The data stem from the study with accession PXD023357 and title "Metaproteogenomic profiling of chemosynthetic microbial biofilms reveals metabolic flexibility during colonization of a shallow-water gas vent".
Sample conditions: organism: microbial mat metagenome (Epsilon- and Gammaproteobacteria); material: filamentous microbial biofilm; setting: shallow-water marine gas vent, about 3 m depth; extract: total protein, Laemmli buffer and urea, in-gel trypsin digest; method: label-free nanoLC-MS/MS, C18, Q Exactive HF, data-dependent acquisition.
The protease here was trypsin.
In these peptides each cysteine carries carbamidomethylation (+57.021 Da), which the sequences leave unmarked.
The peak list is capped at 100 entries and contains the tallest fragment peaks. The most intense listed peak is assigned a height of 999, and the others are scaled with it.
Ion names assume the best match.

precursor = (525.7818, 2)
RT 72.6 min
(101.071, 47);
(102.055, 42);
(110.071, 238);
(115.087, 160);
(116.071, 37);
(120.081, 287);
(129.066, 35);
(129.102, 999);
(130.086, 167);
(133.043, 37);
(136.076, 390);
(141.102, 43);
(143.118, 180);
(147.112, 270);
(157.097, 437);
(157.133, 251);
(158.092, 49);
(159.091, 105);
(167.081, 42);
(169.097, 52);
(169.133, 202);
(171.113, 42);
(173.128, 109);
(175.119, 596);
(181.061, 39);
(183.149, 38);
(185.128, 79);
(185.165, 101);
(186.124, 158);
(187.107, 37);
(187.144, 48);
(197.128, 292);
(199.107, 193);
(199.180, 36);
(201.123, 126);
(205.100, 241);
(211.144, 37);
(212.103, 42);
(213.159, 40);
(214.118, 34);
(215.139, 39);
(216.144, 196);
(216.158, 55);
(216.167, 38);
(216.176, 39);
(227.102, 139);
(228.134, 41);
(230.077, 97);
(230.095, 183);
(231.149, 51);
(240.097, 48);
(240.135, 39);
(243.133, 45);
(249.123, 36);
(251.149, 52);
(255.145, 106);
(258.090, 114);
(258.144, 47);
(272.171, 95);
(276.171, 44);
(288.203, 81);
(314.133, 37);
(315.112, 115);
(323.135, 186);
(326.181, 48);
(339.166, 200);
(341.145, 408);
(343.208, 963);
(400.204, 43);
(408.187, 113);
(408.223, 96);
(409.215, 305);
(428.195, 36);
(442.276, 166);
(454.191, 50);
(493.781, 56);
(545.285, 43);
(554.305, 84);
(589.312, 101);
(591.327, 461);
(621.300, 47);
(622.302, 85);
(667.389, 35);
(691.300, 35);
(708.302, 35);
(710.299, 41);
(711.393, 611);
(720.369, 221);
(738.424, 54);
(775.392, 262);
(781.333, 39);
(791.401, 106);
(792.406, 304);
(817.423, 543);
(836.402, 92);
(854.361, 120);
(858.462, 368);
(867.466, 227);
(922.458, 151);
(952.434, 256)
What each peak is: {"175.119": "y1 +R", "272.171": "y2 +P", "343.208": "y3 +A", "442.276": "y4 +V", "589.312": "y5 +M[+15.9949]", "775.392": "y6 +W", "922.458": "y7 +F", "276.171": "b2 +KF", "158.092": "y1-NH3", "255.145": "y2-NH3", "326.181": "y3-NH3", "711.393": "y6-CH4SO", "858.462": "y7-CH4SO", "545.285": "b4-CH4SO", "493.781": "precursor-CH4SO^2+", "120.081": "imm. F", "159.091": "imm. W"}
Best match: KFWM[+15.9949]VAPR, probability 99%
Modifications: oxidation on M4
Chemical formula: C50H75N13O10S
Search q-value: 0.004
Neutral mass: 1049.549 Da
Stretches of unproven order: none